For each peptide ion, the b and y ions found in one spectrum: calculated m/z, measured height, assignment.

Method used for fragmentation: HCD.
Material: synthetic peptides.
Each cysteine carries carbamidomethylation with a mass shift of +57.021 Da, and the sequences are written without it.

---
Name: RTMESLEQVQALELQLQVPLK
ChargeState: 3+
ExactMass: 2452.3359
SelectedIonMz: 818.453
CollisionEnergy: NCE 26
mass: [147.113,260.197,357.250,359.681,424.203,456.318,469.805,488.232,518.239,537.766,584.377,590.869,601.795,605.271,626.387,637.314,690.417,693.856,697.461,718.355,758.377,814.919,825.519,847.398,878.949,935.491,938.603,975.456,999.520,1049.054,1067.646,1074.525,1180.730,1202.583,1251.767,1273.620,1379.826,1386.705,1478.894,1515.747,1628.831,1756.890]
intensity: [12.0,5.0,100.0,1.0,12.0,45.0,5.0,15.0,6.0,23.0,23.0,2.0,25.0,5.0,1.0,72.0,2.0,18.0,34.0,17.0,27.0,10.0,35.0,20.0,11.0,19.0,35.0,38.0,10.0,18.0,37.0,34.0,22.0,19.0,18.0,18.0,11.0,12.0,2.0,10.0,7.0,1.0]
annotation: ["y1","y2","y3","b6++","b7++","y4","y8++","b8++","b4","b9++","y5","y10++","b10++","b5","y11++","b11++","y12++","b12++","y6","b6","b13++","b14++","y7","b7","b15++","b16++","y8","b8","b17++","b18++","y9","b9","y10","b10","y11","b11","y12","b12","y13","b13","b14","b15"]

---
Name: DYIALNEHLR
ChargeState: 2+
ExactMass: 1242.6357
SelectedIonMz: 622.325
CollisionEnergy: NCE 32
mass: [175.119,279.098,288.203,334.677,391.219,392.182,425.262,426.738,463.219,483.280,554.305,564.812,668.347,781.432,852.469,965.553]
intensity: [8.0,60.0,5.0,2.0,9.0,24.0,11.0,13.0,11.0,13.0,9.0,2.0,40.0,48.0,100.0,27.0]
annotation: ["y1","b2","y2","y5++","y6++","b3","y3","y7++","b4","y8++","y4","y9++","y5","y6","y7","y8"]

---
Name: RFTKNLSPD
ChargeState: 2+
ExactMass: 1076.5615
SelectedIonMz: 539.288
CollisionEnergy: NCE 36
mass: [231.098,304.177,318.130,324.185,380.727,405.224,424.243,472.769,533.319,647.362,760.446,847.478]
intensity: [100.0,2.0,11.0,2.0,2.0,4.0,5.0,2.0,7.0,9.0,8.0,25.0]
annotation: ["y2","b2","y3","b5++","b6++","b3","b7++","b8++","b4","b5","b6","b7"]

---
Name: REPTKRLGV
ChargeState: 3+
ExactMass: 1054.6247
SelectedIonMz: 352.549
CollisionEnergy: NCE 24
mass: [118.086,175.108,242.629,286.151,286.698,288.192,383.204,384.727,385.748,441.269,444.293,450.269,469.780,484.251,572.388,612.346,673.436,770.488]
intensity: [9.0,7.0,2.0,100.0,9.0,3.0,9.0,26.0,88.0,10.0,38.0,2.0,47.0,19.0,60.0,2.0,20.0,5.0]
annotation: ["y1","y2","b4++","b2","y5++","y3","b3","b6++","y7++","b7++","y4","y8++","b8++","b4","y5","b5","y6","y7"]

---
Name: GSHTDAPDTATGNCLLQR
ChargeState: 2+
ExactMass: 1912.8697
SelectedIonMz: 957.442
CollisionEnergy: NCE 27
mass: [175.119,282.120,303.178,383.167,416.262,498.194,529.346,569.231,689.376,781.311,816.886,860.441,885.415,928.931,953.396,961.488,1032.526,1054.444,1133.573,1225.508,1248.600,1345.653,1416.690,1498.623,1531.717,1632.765,1739.765]
intensity: [6.0,15.0,7.0,18.0,5.0,31.0,3.0,73.0,3.0,10.0,4.0,10.0,39.0,11.0,8.0,15.0,10.0,5.0,18.0,3.0,4.0,100.0,26.0,3.0,18.0,21.0,3.0]
annotation: ["y1","b3","y2","b4","y3","b5","y4","b6","y5","b8","y15++","y7","y16++","y17++","b10","y8","y9","b11","y10","b13","y11","y12","y13","b15","y14","y15","b17"]

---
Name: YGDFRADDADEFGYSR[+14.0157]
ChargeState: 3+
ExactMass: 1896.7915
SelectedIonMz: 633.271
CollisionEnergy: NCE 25
mass: [189.135,221.092,276.167,322.164,336.119,413.180,439.230,470.693,496.251,506.212,563.725,628.247,639.289,643.320,701.781,708.313,710.326,730.292,772.362,781.847,825.353,839.361,867.871,887.389,940.380,958.427,1011.417,1126.444,1255.486]
intensity: [2.0,10.0,10.0,15.0,6.0,2.0,17.0,6.0,100.0,3.0,29.0,20.0,2.0,59.0,3.0,3.0,1.0,2.0,16.0,13.0,4.0,18.0,34.0,12.0,8.0,2.0,11.0,16.0,22.0]
annotation: ["y1","b2","y2","y5++","b3","b7++","y3","b8++","y4","b9++","b10++","b11++","b5","y5","b12++","y12++","b6","b13++","y6","y13++","b7","y14++","y15++","y7","b8","y8","b9","b10","b11"]

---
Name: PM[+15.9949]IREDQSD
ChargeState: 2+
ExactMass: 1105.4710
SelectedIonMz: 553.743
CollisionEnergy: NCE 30
mass: [134.045,221.077,245.095,349.135,358.180,379.679,443.708,487.224,514.281,643.323,749.306,758.350,862.390,886.409,973.441,1009.425]
intensity: [14.0,61.0,47.0,6.0,9.0,80.0,100.0,80.0,8.0,7.0,14.0,43.0,52.0,47.0,14.0,24.0]
annotation: ["y1","y2","b2","y3","b3","b6++","b7++","b8++","b4","b5","y6","b6","y7","b7","b8","y8"]

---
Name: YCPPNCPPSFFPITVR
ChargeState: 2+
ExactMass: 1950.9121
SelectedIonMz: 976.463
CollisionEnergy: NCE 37
mass: [175.119,324.101,375.235,488.319,532.300,580.827,585.372,732.440,766.390,814.916,879.509,966.541,1063.594,1160.646,1320.677,1434.720,1531.773,1628.825]
intensity: [15.0,6.0,6.0,3.0,7.0,31.0,22.0,11.0,4.0,48.0,7.0,9.0,42.0,100.0,18.0,7.0,20.0,10.0]
annotation: ["y1","b2","y3","y4","y9++","y10++","y5","y6","y13++","y14++","y7","y8","y9","y10","y11","y12","y13","y14"]